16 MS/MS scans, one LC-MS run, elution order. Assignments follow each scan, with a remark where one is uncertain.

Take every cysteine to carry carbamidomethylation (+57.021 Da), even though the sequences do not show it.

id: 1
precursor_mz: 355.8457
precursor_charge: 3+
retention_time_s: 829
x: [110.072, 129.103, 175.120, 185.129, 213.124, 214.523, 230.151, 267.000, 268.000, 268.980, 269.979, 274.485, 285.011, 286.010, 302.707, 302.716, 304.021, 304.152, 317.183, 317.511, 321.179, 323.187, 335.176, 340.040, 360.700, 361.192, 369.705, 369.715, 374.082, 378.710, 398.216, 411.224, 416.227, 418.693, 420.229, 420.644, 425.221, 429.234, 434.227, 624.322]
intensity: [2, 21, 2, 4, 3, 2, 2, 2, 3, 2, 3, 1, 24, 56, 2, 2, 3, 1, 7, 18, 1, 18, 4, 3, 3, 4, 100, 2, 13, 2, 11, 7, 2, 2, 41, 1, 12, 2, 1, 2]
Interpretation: KTPS(ph)RPGSR
Confidence: 0.80
Runners-up: KTPSRPGS(ph)R [0.05]
Neutral mass: 1064.515 Da
Fragment annotation for the leading candidate:
- 175.120: y1
- 416.227: y4
- 418.693: y7^2
- 230.151: b2
- 398.216: y4-H2O
- 321.179: y6-H3PO4^2
- 369.705: y7-H3PO4^2
- 420.229: y8-H3PO4^2
- 213.124: b2-NH3
- 323.187: precursor-H3PO4^3

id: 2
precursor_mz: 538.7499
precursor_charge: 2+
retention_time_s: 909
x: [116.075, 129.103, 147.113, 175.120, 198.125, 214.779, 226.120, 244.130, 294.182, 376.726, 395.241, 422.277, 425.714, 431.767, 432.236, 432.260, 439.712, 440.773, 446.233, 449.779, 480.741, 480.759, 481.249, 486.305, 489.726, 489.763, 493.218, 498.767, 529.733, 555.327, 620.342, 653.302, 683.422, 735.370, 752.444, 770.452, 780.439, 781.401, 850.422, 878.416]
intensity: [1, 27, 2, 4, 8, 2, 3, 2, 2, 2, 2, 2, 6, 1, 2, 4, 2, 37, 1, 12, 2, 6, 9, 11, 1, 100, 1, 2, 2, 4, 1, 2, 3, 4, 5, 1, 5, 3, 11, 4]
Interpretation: KS(ph)KS(ph)PTLR
Confidence: 0.99
Neutral mass: 1075.485 Da
Fragment annotation:
- 175.120: y1
- 486.305: y4
- 653.302: y5
- 781.401: y6
- 555.327: y5-H3PO4
- 683.422: y6-H3PO4
- 850.422: y7-H3PO4
- 425.714: y7-H3PO4^2
- 198.125: b2-H3PO4
- 493.218: b4-H3PO4
- 489.763: precursor-H3PO4^2

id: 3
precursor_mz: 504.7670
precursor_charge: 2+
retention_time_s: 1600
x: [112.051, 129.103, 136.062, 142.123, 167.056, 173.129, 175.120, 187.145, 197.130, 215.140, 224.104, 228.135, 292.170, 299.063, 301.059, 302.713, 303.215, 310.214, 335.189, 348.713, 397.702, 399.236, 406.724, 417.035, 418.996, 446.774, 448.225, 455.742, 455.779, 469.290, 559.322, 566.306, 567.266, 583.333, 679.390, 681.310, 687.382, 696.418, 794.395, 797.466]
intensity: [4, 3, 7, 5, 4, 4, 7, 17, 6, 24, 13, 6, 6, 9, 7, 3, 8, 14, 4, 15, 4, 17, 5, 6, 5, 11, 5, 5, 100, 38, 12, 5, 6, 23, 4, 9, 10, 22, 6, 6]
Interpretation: LNLTS(ph)PKR
Confidence: 0.75
Neutral mass: 1007.519 Da
Fragment annotation:
- 175.120: y1
- 303.215: y2
- 567.266: y4
- 448.225: y7^2
- 228.135: b2
- 469.290: y4-H3PO4
- 797.466: y7-H3PO4
- 399.236: y7-H3PO4^2
- 455.779: precursor-H3PO4^2
- 187.145: int(LT-CO)
- 197.130: int(LT-H2O)
- 215.140: int(LT)

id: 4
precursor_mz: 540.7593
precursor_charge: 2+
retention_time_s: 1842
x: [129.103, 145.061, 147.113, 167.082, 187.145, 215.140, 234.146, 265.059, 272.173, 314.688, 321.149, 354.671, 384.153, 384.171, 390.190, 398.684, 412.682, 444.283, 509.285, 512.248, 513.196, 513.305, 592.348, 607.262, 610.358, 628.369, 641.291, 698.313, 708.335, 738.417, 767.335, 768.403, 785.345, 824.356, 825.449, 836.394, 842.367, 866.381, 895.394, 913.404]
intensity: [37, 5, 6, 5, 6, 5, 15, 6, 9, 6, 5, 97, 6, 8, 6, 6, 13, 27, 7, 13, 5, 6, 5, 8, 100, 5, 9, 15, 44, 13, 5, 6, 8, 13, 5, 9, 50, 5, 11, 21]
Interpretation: LTTGTPAS(ph)PR
Confidence: 0.40
Neutral mass: 1079.504 Da
Fragment annotation:
- 272.173: y2
- 607.262: y5
- 866.381: y8
- 215.140: b2
- 509.285: y5-H3PO4
- 768.403: y8-H3PO4
- 187.145: a2

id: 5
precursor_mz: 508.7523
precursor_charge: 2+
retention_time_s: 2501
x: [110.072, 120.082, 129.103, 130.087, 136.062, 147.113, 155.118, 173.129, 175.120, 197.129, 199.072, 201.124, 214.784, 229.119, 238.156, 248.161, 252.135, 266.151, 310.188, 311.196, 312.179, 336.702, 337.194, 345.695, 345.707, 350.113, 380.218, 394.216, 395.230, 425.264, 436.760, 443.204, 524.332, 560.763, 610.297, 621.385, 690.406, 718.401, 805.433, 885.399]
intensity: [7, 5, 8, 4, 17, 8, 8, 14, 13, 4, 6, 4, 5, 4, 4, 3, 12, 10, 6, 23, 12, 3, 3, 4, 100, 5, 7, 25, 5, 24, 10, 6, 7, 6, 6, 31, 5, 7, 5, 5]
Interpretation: unidentified
Neutral mass: 1015.490 Da

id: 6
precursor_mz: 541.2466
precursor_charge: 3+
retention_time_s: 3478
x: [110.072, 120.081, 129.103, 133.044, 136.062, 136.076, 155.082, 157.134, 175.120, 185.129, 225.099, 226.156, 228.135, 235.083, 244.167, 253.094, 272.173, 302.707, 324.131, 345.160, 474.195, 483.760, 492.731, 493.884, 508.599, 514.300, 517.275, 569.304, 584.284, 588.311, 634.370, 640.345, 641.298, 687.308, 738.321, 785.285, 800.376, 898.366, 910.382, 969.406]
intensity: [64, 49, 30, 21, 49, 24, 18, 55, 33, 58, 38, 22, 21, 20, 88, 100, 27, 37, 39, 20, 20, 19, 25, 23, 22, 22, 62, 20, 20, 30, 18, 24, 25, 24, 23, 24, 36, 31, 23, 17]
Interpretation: DHAFLQFHNST(ph)PK
Confidence: 0.55
Runners-up: DHAFLQFHNS(ph)TPK [0.20]
Neutral mass: 1620.718 Da
Fragment annotation for the leading candidate:
- 244.167: y2
- 910.382: y7
- 253.094: b2
- 324.131: b3
- 584.284: b5
- 129.103: y1-H2O
- 226.156: y2-H2O
- 235.083: b2-H2O
- 225.099: a2
- 110.072: Imm-H
- 120.081: Imm-F

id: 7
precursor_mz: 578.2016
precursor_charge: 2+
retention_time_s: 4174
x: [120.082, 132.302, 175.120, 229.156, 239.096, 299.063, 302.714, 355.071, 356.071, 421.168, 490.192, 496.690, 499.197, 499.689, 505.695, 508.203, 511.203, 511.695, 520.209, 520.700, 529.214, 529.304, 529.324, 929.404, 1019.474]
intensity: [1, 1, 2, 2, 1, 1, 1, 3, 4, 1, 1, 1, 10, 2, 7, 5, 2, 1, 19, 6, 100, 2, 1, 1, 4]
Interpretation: unknown
Neutral mass: 1154.389 Da

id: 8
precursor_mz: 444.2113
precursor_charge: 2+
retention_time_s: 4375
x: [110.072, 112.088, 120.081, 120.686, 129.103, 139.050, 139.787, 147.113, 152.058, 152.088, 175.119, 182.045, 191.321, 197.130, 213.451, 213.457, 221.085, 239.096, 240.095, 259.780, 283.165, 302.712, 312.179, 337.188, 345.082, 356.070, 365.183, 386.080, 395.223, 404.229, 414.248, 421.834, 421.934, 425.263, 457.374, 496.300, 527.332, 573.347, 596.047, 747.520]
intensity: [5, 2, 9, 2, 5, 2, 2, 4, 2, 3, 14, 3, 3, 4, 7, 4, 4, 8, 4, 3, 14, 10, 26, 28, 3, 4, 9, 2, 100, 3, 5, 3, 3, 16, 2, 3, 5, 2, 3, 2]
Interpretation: (pyro)-QLS(ph)ALHR
Confidence: 0.80
Neutral mass: 886.408 Da
Fragment annotation:
- 175.119: y1
- 312.179: y2
- 425.263: y3
- 496.300: y4
- 283.165: y5-H3PO4^2
- 365.183: b4-H3PO4
- 197.130: a2
- 395.223: precursor-H3PO4^2
- 110.072: Imm-H
- 112.088: Imm-R-NH3

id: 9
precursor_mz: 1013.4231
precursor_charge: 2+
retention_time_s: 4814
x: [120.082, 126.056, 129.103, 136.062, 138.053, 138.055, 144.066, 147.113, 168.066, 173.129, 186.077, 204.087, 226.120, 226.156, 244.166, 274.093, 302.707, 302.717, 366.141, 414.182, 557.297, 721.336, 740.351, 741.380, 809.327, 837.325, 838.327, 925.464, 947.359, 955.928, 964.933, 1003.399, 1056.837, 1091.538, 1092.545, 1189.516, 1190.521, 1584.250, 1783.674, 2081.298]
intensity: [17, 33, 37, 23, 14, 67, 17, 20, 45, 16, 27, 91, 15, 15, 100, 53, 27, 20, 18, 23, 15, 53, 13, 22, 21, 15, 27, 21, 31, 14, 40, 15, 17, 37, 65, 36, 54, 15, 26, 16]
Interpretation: MGPSSS(ph)PIPS(ph)PSPSPTDPK
Confidence: 0.60
Runners-up: MGPSS(ph)SPIPS(ph)PSPSPTDPK [0.15]; MGPS(ph)SSPIPS(ph)PSPSPTDPK [0.05]
Neutral mass: 2024.832 Da
Fragment annotation for the leading candidate:
- 147.113: y1
- 244.166: y2
- 557.297: y5
- 741.380: y7
- 925.464: y9
- 1189.516: y11
- 837.325: b8
- 129.103: y1-H2O
- 226.156: y2-H2O
- 1091.538: y11-H3PO4
- 1003.399: b10-H3PO4
- 809.327: a8

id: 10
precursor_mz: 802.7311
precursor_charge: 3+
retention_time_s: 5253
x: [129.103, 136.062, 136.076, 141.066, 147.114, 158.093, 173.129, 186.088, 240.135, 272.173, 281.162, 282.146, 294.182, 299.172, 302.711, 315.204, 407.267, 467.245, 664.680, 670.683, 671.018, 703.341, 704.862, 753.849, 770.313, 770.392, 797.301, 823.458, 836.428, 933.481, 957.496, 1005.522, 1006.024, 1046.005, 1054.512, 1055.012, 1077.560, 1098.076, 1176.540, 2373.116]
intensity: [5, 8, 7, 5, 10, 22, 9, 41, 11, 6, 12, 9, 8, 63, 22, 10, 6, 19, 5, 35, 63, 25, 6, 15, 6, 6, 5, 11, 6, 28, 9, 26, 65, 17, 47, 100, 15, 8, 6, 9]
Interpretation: unassigned
Neutral mass: 2405.171 Da

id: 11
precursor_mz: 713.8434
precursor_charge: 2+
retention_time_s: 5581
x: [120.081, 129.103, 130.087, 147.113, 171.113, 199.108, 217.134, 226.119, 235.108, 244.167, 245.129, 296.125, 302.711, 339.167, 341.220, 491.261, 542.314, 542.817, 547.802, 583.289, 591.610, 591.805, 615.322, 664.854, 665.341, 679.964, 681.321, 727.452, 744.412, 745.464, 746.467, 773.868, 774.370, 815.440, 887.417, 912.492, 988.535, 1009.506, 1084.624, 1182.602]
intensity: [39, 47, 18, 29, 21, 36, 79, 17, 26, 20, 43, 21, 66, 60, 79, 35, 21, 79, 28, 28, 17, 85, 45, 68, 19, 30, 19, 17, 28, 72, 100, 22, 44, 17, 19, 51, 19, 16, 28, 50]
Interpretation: FSLS(ph)PSLGPQASR
Confidence: 0.90
Neutral mass: 1425.672 Da
Fragment annotation:
- 615.322: y6
- 815.440: y8
- 912.492: y9
- 235.108: b2
- 491.261: y10-H3PO4^2
- 547.802: y11-H3PO4^2
- 664.854: precursor-H3PO4^2
- 120.081: Imm-F

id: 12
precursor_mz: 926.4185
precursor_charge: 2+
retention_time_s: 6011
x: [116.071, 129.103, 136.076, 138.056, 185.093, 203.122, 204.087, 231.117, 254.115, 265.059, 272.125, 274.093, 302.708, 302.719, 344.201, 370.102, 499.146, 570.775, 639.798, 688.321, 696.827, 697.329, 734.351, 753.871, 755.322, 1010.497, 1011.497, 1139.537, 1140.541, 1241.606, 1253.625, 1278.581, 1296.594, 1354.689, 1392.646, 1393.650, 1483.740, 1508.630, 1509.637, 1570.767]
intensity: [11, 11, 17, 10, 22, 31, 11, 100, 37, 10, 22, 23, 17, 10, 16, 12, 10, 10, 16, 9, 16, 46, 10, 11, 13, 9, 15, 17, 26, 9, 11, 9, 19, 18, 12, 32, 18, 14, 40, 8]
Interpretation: VMIPTAPHTEYIESS(ph)P
Confidence: 0.90
Neutral mass: 1850.822 Da
Fragment annotation:
- 116.071: y1
- 370.102: y3
- 499.146: y4
- 1508.630: y13
- 231.117: b2
- 344.201: b3
- 185.093: y2-H3PO4
- 265.059: y2-H2O
- 272.125: y3-H3PO4
- 203.122: a2
- 136.076: Imm-Y

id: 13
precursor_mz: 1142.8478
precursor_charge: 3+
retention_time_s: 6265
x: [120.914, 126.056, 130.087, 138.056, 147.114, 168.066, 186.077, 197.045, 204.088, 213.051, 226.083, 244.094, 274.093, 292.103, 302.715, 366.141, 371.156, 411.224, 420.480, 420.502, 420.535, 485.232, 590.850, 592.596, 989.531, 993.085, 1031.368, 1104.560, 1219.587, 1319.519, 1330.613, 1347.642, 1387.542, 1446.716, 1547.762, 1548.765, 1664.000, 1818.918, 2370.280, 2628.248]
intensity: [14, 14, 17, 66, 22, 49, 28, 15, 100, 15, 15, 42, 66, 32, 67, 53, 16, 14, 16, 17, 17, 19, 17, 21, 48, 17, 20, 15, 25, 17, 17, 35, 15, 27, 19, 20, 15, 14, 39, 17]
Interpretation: RCS(ph)VTSMESTVSSGTQTTVQDDPEQFEVIK
Confidence: 0.70
Runners-up: RCSVTS(ph)MESTVSSGTQTTVQDDPEQFEVIK [0.10]; RCSVT(ph)SMESTVSSGTQTTVQDDPEQFEVIK [0.05]
Neutral mass: 3425.522 Da
Fragment annotation for the leading candidate:
- 147.114: y1
- 989.531: y8
- 1104.560: y9
- 1219.587: y10
- 1347.642: y11
- 1446.716: y12
- 1547.762: y13
- 1031.368: b8
- 130.087: y1-NH3
- 1330.613: y11-NH3
- 485.232: b4-H3PO4
- 1387.542: b12-H2O
- 1548.765: y13+i

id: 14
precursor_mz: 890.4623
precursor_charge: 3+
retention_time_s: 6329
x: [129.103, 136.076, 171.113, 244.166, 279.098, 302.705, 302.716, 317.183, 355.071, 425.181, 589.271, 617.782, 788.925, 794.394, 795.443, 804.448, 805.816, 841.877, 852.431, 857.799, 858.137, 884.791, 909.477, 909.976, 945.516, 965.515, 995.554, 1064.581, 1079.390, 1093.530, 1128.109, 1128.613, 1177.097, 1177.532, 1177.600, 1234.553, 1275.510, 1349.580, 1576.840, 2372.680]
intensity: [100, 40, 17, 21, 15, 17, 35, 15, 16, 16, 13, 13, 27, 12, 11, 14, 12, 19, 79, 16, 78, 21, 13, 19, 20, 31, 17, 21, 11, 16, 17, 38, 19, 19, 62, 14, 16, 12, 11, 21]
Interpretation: STKPSLS(ph)PSKPQSSLVIPTSLFCK
Confidence: 0.40
Runners-up: STKPS(ph)LSPSKPQSSLVIPTSLFCK [0.10]; STKPSLSPS(ph)KPQSSLVIPTSLFCK [0.10]
Neutral mass: 2668.365 Da
Fragment annotation for the leading candidate:
- 852.431: y7
- 965.515: y8
- 1064.581: y9
- 1576.840: y14
- 788.925: y14^2
- 1177.097: y21^2
- 317.183: b3
- 1093.530: b10
- 909.477: b17^2
- 129.103: y1-H2O
- 1128.109: y21-H3PO4^2
- 995.554: b10-H3PO4
- 794.394: b15-H2O^2
- 857.799: precursor-H3PO4^3
- 884.791: precursor-NH3^3
- 909.976: b17^2+i
- 1128.613: y21-H3PO4^2+i

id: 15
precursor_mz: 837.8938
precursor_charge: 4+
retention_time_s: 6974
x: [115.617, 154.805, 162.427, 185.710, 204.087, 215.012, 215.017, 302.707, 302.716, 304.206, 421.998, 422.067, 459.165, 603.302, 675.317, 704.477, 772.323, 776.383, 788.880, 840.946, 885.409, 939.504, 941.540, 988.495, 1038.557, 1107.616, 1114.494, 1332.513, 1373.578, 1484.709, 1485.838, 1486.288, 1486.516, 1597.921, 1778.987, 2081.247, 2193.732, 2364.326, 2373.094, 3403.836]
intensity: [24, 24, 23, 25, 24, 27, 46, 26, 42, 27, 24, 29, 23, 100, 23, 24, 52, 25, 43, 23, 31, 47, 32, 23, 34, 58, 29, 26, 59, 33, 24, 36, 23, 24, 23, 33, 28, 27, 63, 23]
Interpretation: RDPSSNDINGGMEPTPSTVSTPS(ph)PSADLLGLR
Confidence: 0.60
Neutral mass: 3347.546 Da
Fragment annotation:
- 941.540: y9
- 603.302: y11^2
- 988.495: y19^2
- 772.323: b7
- 885.409: b8
- 1373.578: b13
- 1107.616: y11-H3PO4
- 788.880: y15-NH3^2
- 939.504: y19-H3PO4^2

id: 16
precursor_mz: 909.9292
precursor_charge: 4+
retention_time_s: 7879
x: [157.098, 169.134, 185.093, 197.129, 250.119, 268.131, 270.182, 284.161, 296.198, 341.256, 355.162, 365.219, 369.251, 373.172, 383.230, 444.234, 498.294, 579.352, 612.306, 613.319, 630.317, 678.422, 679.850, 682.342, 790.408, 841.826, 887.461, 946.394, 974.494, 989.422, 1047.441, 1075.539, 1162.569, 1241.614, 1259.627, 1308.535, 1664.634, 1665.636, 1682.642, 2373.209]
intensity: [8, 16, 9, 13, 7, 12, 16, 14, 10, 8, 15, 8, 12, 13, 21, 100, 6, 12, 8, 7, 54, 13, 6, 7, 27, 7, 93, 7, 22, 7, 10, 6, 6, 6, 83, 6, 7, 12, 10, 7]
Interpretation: VGLVEDS(ph)PSTAGDGDDSPVVSLTVPSTSPPSSSGLSR
Confidence: 0.80
Runners-up: VGLVEDSPS(ph)TAGDGDDSPVVSLTVPSTSPPSSSGLSR [0.05]
Neutral mass: 3635.688 Da
Fragment annotation for the leading candidate:
- 790.408: y8
- 887.461: y9
- 444.234: y9^2
- 974.494: y10
- 1075.539: y11
- 1162.569: y12
- 1259.627: y13
- 630.317: y13^2
- 679.850: y14^2
- 157.098: b2
- 270.182: b3
- 369.251: b4
- 498.294: b5
- 613.319: b6
- 1308.535: b13
- 1682.642: b17
- 1241.614: y13-H2O
- 682.342: b7-H3PO4
- 946.394: b9-H2O
- 1047.441: b10-H2O
- 1664.634: b17-H2O
- 341.256: a4
- 169.134: int(PV-CO)
- 185.093: int(PS)
- 197.129: int(PV)
- 284.161: int(SPV)
- 296.198: int(PVV)
- 373.172: int(PSTS)
- 383.230: int(SPVV)
- 1665.636: b17-H2O+i

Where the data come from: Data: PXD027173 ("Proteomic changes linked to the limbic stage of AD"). Sample organism: Homo sapiens. Conditions of this sample: material: brain tissue, perirhinal cortex; clinical group: Alzheimer's disease (Braak stage III-IV); extract: Fe(III)-IMAC phosphopeptide enrichment. The peptides come from proteins digested with trypsin. Measured on Q Exactive HF (HCD).